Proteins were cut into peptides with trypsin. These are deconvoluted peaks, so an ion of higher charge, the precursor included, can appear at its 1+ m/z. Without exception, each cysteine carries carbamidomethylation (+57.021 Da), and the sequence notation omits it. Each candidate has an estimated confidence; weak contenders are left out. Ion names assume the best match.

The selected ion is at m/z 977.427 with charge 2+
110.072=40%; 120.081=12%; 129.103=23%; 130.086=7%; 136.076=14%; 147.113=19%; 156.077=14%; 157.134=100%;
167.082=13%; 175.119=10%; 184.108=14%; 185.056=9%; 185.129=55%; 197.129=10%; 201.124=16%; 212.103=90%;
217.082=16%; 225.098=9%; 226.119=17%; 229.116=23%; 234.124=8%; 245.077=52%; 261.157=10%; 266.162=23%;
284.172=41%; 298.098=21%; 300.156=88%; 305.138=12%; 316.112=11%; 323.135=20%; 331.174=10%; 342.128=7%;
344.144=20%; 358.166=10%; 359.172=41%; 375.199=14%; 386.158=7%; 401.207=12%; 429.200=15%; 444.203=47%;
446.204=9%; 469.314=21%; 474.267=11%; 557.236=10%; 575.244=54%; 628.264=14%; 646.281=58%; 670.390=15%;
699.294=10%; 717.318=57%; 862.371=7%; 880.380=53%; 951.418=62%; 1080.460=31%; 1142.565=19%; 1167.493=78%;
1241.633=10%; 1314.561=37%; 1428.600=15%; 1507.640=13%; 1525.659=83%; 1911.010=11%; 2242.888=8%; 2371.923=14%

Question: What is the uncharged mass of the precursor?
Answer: Take the m/z, subtract 1.00728, multiply what remains by 2, and you get 1952.839 Da.

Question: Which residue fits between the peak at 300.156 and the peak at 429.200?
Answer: The spacing of 129.044 matches glutamate (E), whose residue mass is 129.043.

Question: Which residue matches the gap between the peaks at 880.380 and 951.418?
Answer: They sit 71.038 apart, and that matches alanine (A) (residue mass 71.037).

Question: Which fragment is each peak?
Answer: y1 (147.113), y2 (284.172), y3 (444.203), y4 (575.244), y5 (646.281), y6 (717.318), y7 (880.380), y8 (951.418), y9 (1080.460), y10 (1167.493), y11 (1314.561), y12 (1428.600), y13 (1525.659), b2 (185.129), b3 (300.156), b4 (429.200), y1-18 (129.103), y1-17 (130.086), y2-18 (266.162), y4-18 (557.236), y13-18 (1507.640), a2 (157.134), a4 (401.207), int. PN-28 (184.108), int. ID-28 (201.124), int. PN (212.103), int. SE (217.082), int. ID (229.116), int. DE (245.077), int. CH (298.098), int. DEP (342.128), int. PNF (359.172), int. PNFS (446.204), immonium H (110.072), immonium F (120.081), immonium Y (136.076)

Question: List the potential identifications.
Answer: AIDEPNFSEAYAAMCHK
Probability correct: 99%

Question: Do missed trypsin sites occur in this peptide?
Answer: The peptide contains none.

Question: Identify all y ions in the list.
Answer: y1, y2, y3, y4, y5, y6, y7, y8, y9, y10, y11, y12 and y13.

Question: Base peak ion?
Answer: The ion a2 accounts for m/z 157.134: the first 2 residues (AI), charge 1+, minus CO.

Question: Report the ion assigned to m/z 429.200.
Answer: The peak at m/z 429.200 is b4: the first 4 residues (AIDE), charge 1+.